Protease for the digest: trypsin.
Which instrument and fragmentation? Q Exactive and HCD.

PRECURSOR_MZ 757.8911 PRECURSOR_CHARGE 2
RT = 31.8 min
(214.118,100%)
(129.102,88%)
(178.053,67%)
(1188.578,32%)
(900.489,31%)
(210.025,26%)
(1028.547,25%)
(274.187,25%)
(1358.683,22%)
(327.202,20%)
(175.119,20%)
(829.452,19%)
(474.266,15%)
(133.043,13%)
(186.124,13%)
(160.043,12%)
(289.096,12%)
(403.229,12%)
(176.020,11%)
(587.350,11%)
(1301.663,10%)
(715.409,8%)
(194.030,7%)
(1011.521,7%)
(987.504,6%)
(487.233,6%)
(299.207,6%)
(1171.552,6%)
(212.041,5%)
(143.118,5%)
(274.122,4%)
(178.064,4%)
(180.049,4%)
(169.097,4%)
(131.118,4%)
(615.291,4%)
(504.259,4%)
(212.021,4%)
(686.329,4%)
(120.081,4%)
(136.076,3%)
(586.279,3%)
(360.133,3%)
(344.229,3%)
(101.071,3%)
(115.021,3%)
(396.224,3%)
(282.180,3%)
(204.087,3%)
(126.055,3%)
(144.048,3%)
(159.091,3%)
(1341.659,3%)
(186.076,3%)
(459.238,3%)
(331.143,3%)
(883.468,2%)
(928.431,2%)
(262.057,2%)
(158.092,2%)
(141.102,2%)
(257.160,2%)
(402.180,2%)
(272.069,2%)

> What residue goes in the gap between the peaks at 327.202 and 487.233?
They sit 160.031 apart, and that matches cysteine (C) with carbamidomethylation (residue mass 160.031).

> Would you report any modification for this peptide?
The answer is yes: carbamidomethylation on the N-terminus and carbamidomethylation on C4.

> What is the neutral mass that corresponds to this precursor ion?
It comes to 1513.768 Da, via (m/z − 1.00728) × 2.

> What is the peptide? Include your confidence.
  [+57.0215]-VGLC[+57.0215]QANQLAEVR: 0.90

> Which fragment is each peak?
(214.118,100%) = b(2)
(129.102,88%) = a(1)
(178.053,67%) = unknown
(1188.578,32%) = y(10)
(900.489,31%) = y(8)
(210.025,26%) = unknown
(1028.547,25%) = y(9)
(274.187,25%) = y(2)
(1358.683,22%) = y(12)
(327.202,20%) = b(3)
(175.119,20%) = y(1)
(829.452,19%) = y(7)
(474.266,15%) = y(4)
(133.043,13%) = imm(C(cam))
(186.124,13%) = a(2)
(160.043,12%) = unknown
(289.096,12%) = int C[+57.0215]Q
(403.229,12%) = y(3)
(176.020,11%) = unknown
(587.350,11%) = y(5)
(1301.663,10%) = y(11)
(715.409,8%) = y(6)
(194.030,7%) = unknown
(1011.521,7%) = y(9)-NH3
(987.504,6%) = unknown
(487.233,6%) = b(4)
(299.207,6%) = a(3)
(1171.552,6%) = y(10)-NH3
(212.041,5%) = unknown
(143.118,5%) = unknown
(274.122,4%) = int LC[+57.0215]
(178.064,4%) = unknown
(180.049,4%) = unknown
(169.097,4%) = unknown
(131.118,4%) = unknown
(615.291,4%) = b(5)
(504.259,4%) = unknown
(212.021,4%) = unknown
(686.329,4%) = b(6)
(120.081,4%) = unknown
(136.076,3%) = unknown
(586.279,3%) = y(10)-NH3 2+
(360.133,3%) = int C[+57.0215]QA
(344.229,3%) = unknown
(101.071,3%) = imm(Q)
(115.021,3%) = unknown
(396.224,3%) = unknown
(282.180,3%) = unknown
(204.087,3%) = unknown
(126.055,3%) = unknown
(144.048,3%) = unknown
(159.091,3%) = unknown
(1341.659,3%) = y(12)-NH3
(186.076,3%) = unknown
(459.238,3%) = a(4)
(331.143,3%) = int GLC[+57.0215]
(883.468,2%) = y(8)-NH3
(928.431,2%) = b(8)
(262.057,2%) = unknown
(158.092,2%) = y(1)-NH3
(141.102,2%) = unknown
(257.160,2%) = y(2)-NH3
(402.180,2%) = int LC[+57.0215]Q
(272.069,2%) = unknown